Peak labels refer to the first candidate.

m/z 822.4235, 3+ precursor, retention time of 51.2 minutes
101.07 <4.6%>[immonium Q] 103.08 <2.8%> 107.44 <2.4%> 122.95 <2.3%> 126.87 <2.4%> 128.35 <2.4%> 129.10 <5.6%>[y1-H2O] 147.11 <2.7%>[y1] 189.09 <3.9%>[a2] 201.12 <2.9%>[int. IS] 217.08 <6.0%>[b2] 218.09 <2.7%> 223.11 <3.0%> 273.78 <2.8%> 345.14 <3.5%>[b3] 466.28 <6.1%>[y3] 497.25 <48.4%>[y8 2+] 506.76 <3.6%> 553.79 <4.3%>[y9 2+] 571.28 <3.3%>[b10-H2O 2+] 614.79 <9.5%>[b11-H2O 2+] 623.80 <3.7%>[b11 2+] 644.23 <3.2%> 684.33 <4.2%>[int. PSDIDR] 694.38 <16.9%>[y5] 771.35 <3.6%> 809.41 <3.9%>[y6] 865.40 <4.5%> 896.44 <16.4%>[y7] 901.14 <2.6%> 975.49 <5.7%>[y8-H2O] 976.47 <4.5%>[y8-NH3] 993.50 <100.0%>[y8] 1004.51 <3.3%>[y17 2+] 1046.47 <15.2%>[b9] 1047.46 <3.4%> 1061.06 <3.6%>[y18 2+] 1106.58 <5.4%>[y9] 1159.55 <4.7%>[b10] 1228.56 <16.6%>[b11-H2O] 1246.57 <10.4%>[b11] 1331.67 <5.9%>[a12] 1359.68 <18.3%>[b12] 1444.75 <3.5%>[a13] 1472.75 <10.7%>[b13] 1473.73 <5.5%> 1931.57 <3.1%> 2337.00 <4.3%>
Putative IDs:
- SEQLTDRSEISLLPSDIDRYK (99%)
Modifications: none | Calculated mass: 2464.2445 Da | Share of listed intensity explained: 87% | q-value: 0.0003 | Taxon: Homo sapiens | Neutral mass: 2464.249 Da | Residues whose order the peaks leave open: S1-E2, T5-E9, I17-D18, R19-Y20

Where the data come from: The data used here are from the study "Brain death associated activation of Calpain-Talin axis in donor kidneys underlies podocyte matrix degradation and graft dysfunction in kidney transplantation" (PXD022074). Sample origin: Homo sapiens. Sample details: run type: fraction series; material: kidney cortex biopsy, pooled; fraction: gel slice 10. Peptides were generated by digestion with trypsin. For these measurements the instrument was Q Exactive HF.